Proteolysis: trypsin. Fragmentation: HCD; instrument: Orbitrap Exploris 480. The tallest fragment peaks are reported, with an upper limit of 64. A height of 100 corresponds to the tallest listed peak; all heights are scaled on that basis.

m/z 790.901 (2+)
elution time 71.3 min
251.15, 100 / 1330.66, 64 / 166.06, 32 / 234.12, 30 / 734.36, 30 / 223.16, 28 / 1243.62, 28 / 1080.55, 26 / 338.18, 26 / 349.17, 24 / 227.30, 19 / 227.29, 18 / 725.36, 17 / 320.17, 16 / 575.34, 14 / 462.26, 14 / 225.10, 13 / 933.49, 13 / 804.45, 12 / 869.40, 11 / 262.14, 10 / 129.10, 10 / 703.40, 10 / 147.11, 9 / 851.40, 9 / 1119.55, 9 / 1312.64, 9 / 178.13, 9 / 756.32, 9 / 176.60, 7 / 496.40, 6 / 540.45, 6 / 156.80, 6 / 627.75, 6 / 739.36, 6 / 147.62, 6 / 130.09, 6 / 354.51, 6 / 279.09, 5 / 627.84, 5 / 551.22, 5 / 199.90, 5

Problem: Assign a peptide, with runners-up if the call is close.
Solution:
1. LHSYFETQLLSDK	99%

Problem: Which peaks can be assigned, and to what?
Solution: 129.10: y1-H2O, 130.09: y1-NH3, 147.11: y1, 223.16: a2, 225.10: HS internal, 251.15: b2, 262.14: y2, 320.17: b3-H2O, 338.18: b3, 349.17: y3, 462.26: y4, 575.34: y5, 703.40: y6, 725.36: y12-H2O++, 734.36: y12++, 804.45: y7, 933.49: y8, 1080.55: y9, 1119.55: b9, 1243.62: y10, 1312.64: y11-H2O, 1330.66: y11

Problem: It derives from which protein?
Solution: Mannosylglycoprotein endo-beta-mannosidase (EBM, Q75W54), residues 481 to 493 (shared; other genes: 2).